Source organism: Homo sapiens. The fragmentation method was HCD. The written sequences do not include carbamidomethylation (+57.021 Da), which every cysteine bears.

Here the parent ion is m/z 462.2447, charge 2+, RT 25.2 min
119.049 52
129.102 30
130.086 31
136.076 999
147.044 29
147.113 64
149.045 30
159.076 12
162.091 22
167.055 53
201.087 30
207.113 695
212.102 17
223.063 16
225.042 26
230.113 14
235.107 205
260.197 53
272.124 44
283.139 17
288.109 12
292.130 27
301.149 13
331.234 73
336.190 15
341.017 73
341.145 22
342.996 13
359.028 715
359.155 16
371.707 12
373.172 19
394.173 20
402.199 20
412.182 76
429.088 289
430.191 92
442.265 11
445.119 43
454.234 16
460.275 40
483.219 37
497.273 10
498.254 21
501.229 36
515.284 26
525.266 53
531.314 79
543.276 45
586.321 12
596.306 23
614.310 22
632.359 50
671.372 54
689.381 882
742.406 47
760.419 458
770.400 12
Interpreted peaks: 136.076 imm Y, 689.381 y7, 207.113 a2, 760.419 y8, 235.107 b2, 531.314 y5, 331.234 y3, 147.113 y1, 671.372 y7-18, 260.197 y2, 632.359 y6, 742.406 y8-18, 272.124 internal AEA, 460.275 y4, 130.086 y1-17, 129.102 y1-18, 201.087 internal AE, 292.130 b3, 373.172 internal TAEA, 212.102 internal AGT-18, 359.155 internal GTAE, 336.190 y7-18^2+, 230.113 internal AGT, 301.149 internal AGTA, 371.707 y8-18^2+, 159.076 internal GT, 442.265 y4-18
Best match: YAGTAEAIK
How sure: very high
Mods: none; Formula: C41H66N10O14; Theoretical neutral mass: 922.4760 Da; Mass error: -1.2 ppm; Explained intensity: 67%; Bonds covered: 8 of 8; From protein: Glutamine amidotransferase-like class 1 domain-containing protein 3, mitochondrial (GATD3, P0DPI2); Location: 206-214; Species: Homo sapiens; Observed mass: 922.475 Da